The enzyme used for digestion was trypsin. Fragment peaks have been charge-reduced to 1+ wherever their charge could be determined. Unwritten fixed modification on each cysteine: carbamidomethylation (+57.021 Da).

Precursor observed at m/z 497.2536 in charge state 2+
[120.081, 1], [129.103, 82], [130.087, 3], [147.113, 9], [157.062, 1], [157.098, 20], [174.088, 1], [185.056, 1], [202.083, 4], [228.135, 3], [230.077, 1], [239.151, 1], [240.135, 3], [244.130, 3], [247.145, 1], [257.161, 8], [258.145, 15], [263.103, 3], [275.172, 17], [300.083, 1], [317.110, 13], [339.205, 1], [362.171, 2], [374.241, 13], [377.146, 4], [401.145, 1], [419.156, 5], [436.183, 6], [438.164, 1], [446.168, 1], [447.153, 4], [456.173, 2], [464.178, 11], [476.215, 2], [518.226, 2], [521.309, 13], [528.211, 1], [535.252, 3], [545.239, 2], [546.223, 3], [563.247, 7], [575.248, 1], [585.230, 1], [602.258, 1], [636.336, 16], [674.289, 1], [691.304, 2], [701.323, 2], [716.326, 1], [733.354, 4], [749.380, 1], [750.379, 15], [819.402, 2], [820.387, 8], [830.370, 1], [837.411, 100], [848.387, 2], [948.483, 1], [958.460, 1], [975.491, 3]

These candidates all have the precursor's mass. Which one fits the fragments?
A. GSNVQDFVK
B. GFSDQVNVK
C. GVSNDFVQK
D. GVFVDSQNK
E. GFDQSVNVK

C
The matched b and y ions number 2 for A, 1 for B, 9 for C, 4 for D and 1 for E.

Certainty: secure, 99%
Peaks accounted for: 120.081 (imm. F), 129.103 (a2), 130.087 (y1-NH3), 147.113 (y1), 157.098 (b2), 174.088 (internal SN-CO), 202.083 (internal SN), 228.135 (internal VQ), 230.077 (internal ND), 244.130 (b3), 247.145 (internal FV), 257.161 (y2-H2O), 258.145 (y2-NH3), 263.103 (internal DF), 275.172 (y2), 317.110 (internal SND), 362.171 (internal DFV), 374.241 (y3), 377.146 (internal NDF), 456.173 (b5-NH3), 464.178 (internal SNDF), 476.215 (internal NDFV), 521.309 (y4), 602.258 (b6-H2O), 636.336 (y5), 701.323 (b7-H2O), 733.354 (y6-NH3), 750.379 (y6), 819.402 (y7-H2O), 820.387 (y7-NH3), 830.370 (b8-NH3), 837.411 (y7)